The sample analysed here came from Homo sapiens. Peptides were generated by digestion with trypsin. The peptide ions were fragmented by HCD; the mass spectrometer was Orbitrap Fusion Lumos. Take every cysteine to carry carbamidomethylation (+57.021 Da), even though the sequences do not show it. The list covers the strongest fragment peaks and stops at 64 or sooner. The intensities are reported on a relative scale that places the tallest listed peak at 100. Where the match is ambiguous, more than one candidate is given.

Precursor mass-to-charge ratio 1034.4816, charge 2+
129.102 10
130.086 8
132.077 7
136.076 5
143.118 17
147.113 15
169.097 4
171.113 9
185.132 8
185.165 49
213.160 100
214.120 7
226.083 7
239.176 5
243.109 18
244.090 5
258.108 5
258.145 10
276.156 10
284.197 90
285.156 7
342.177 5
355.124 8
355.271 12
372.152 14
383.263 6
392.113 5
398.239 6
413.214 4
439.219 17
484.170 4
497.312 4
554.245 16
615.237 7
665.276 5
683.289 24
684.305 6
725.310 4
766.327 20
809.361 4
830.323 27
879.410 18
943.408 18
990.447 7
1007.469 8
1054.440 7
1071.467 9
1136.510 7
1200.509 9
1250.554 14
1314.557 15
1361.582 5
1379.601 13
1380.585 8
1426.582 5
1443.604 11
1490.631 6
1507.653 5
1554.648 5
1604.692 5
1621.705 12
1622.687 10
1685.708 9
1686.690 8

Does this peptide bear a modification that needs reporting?
Yes - oxidation on M12.

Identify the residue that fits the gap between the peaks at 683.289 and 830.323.
The separation is 147.034, consistent with methionine (M) with oxidation at residue mass 147.035.

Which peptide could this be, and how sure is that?
VLAVNQENEQLM[Oxidation]EDYEK [0.99]

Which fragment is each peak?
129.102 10 y1-H2O
130.086 8 y1-NH3
132.077 7 unassigned
136.076 5 imm(Y)
143.118 17 int. AV-CO
147.113 15 y1
169.097 4 unassigned
171.113 9 int. AV
185.132 8 unassigned
185.165 49 a2
213.160 100 b2
214.120 7 int. VN
226.083 7 unassigned
239.176 5 unassigned
243.109 18 int. NQ
244.090 5 unassigned
258.108 5 int. QE
258.145 10 y2-H2O
276.156 10 y2
284.197 90 b3
285.156 7 int. AVN
342.177 5 int. VNQ
355.124 8 unassigned
355.271 12 a4
372.152 14 int. NQE
383.263 6 b4
392.113 5 int. M[Oxidation]ED
398.239 6 int. LAVN
413.214 4 int. AVNQ
439.219 17 y3
484.170 4 unassigned
497.312 4 b5
554.245 16 y4
615.237 7 unassigned
665.276 5 y5-H2O
683.289 24 y5
684.305 6 unassigned
725.310 4 unassigned
766.327 20 y6-CH4SO
809.361 4 unassigned
830.323 27 y6
879.410 18 y7-CH4SO
943.408 18 y7
990.447 7 unassigned
1007.469 8 y8-CH4SO
1054.440 7 y8-NH3
1071.467 9 y8
1136.510 7 y9-CH4SO
1200.509 9 y9
1250.554 14 y10-CH4SO
1314.557 15 y10
1361.582 5 unassigned
1379.601 13 y11-CH4SO
1380.585 8 unassigned
1426.582 5 unassigned
1443.604 11 y11
1490.631 6 unassigned
1507.653 5 y12-CH4SO
1554.648 5 unassigned
1604.692 5 unassigned
1621.705 12 y13-CH4SO
1622.687 10 unassigned
1685.708 9 y13
1686.690 8 unassigned

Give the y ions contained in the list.
y1, y2, y3, y4, y5, y6, y7, y8, y9, y10, y11 and y13.

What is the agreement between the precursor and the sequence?
The m/z should be 1034.4806 in theory, so the error is +1.0 ppm.